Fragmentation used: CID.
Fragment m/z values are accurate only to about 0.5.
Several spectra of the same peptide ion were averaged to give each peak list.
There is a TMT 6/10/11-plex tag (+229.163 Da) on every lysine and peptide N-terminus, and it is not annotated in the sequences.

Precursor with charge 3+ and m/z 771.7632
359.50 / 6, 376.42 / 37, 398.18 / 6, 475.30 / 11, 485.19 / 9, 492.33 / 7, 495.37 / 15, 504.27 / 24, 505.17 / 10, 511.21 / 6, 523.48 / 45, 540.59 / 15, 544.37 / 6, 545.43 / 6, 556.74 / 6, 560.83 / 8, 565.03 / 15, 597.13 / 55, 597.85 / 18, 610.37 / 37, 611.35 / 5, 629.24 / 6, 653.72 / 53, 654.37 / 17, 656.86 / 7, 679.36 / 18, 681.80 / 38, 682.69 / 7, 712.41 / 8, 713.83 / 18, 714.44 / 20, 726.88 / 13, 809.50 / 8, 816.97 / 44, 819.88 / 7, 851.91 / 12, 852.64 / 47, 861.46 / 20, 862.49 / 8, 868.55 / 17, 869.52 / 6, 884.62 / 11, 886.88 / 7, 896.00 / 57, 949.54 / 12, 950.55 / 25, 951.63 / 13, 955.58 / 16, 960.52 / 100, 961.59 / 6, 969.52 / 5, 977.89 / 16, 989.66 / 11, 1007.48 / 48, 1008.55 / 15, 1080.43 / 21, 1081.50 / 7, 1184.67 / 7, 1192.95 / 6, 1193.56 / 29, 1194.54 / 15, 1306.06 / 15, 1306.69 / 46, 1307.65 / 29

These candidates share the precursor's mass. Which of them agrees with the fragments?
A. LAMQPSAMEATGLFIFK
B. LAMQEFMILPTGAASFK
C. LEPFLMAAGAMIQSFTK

The peptide is LAMQEFMILPTGAASFK (B). Matched b and y ions: 5 for A, 15 for B and 2 for C.

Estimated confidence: 0.99
Peak labels: y1 at 376.42, y2 at 523.48, y3 at 610.37, y6 at 809.50, y8 at 1007.48, y8^2+ at 504.27, y9^2+ at 560.83, y15^2+ at 950.55, b6 at 949.54, b7 at 1080.43, b8 at 1193.56, b8^2+ at 597.13, b9 at 1306.69, b9^2+ at 653.72, b13^2+ at 816.97, b14^2+ at 852.64, b15^2+ at 896.00, b16^2+ at 969.52, y8-18^2+ at 495.37, b15-18^2+ at 886.88, b16-18^2+ at 960.52, y3 isotope at 611.35, y8 isotope at 1008.55, b7 isotope at 1081.50, b8 isotope at 1194.54, b9 isotope at 1307.65